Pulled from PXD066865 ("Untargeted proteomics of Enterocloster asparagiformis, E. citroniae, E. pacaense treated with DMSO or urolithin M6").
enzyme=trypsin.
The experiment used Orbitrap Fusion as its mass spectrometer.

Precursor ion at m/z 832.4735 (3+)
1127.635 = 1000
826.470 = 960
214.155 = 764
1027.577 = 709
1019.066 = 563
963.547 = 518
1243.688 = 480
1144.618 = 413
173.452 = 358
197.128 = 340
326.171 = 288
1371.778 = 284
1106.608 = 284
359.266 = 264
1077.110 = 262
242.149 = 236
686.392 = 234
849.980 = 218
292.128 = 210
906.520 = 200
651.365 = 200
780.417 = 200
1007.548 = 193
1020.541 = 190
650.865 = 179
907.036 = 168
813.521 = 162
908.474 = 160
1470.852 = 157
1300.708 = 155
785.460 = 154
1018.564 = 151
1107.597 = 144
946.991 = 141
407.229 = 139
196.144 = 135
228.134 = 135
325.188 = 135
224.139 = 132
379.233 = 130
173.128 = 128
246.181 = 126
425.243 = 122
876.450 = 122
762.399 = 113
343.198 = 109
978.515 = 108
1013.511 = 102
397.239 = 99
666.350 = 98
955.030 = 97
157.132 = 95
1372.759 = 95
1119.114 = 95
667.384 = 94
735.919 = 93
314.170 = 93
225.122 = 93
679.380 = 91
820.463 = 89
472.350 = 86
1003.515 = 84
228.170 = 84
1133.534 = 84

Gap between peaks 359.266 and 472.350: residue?
A residue mass of 113.084, that of leucine or isoleucine (L/I), matches the observed gap of 113.084.

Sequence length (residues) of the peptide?
Peptide length = 22 residues.

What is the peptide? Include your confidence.
QITVQNLEVVKVDTDNNLILVK
Match confidence: 99%
Other possibilities: none

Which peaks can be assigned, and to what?
214.155 -> a2, 224.139 -> b2-H2O, 225.122 -> b2-NH3, 228.134 -> int VQ, 228.170 -> y2-H2O, 242.149 -> b2, 246.181 -> y2, 325.188 -> b3-H2O, 326.171 -> b3-NH3, 343.198 -> b3, 359.266 -> y3, 425.243 -> b4-NH3, 472.350 -> y4, 666.350 -> b6-H2O, 686.392 -> y12^2, 735.919 -> y13^2, 780.417 -> b7-NH3, 785.460 -> y14^2, 813.521 -> y7, 826.470 -> precursor-H2O^3, 849.980 -> y15^2, 906.520 -> y16^2, 908.474 -> b8-H2O, 946.991 -> b17-H2O^2, 955.030 -> y17-NH3^2, 963.547 -> y17^2, 1007.548 -> b9-H2O, 1018.564 -> y18-H2O^2, 1019.066 -> y18-NH3^2, 1027.577 -> y18^2, 1077.110 -> y19^2, 1106.608 -> b10-H2O, 1107.597 -> b10-NH3, 1119.114 -> y20-NH3^2, 1127.635 -> y20^2, 1144.618 -> y10, 1243.688 -> y11, 1371.778 -> y12, 1470.852 -> y13